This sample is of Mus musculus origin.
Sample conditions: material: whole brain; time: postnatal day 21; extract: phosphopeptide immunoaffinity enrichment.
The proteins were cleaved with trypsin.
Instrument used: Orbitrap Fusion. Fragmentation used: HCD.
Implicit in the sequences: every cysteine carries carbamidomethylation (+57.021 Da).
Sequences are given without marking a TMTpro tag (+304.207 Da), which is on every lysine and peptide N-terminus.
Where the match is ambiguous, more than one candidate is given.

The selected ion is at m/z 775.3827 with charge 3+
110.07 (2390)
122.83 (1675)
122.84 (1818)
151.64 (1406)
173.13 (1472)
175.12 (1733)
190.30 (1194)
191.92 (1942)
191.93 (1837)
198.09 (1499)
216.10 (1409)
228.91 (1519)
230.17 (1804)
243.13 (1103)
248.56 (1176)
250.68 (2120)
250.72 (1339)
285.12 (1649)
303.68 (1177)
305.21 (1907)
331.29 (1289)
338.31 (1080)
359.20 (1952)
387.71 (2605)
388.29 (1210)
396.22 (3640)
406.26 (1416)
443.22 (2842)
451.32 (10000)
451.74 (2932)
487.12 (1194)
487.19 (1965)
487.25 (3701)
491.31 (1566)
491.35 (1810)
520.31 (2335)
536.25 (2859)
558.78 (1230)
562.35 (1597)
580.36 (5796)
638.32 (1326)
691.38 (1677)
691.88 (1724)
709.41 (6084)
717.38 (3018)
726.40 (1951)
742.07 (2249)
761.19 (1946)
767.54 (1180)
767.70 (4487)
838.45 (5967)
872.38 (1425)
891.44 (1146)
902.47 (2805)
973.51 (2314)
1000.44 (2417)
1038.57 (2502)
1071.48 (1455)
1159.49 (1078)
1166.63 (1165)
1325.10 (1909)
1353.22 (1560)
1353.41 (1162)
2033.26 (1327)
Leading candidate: TNS[Phospho]QGQASQSLEEEK (prob. 0.99)
Chemical formula: C80[13C]14H157N22[15N]4O39P
Calculated monoisotopic mass: 2323.1190 Da
Backbone bonds with an ion: 11 of 14
Protein: Abscission/NoCut checkpoint regulator (Zfyve19, Q9DAZ9)
Measured neutral mass: 2323.126 Da
Stretches of unproven order: S3-G5, S10-L11
Marked peaks:
451.32: y(1)
580.36: y(2)
709.41: y(3)
838.45: y(4)
1038.57: y(6)
1166.63: y(7)
406.26: b(1)
520.31: b(2)
872.38: b(5)
1000.44: b(6)
1071.48: b(7)
562.35: y(2)-H2O
717.38: b(4)-H3PO4
902.47: b(6)-H3PO4
973.51: b(7)-H3PO4
305.21: whole tag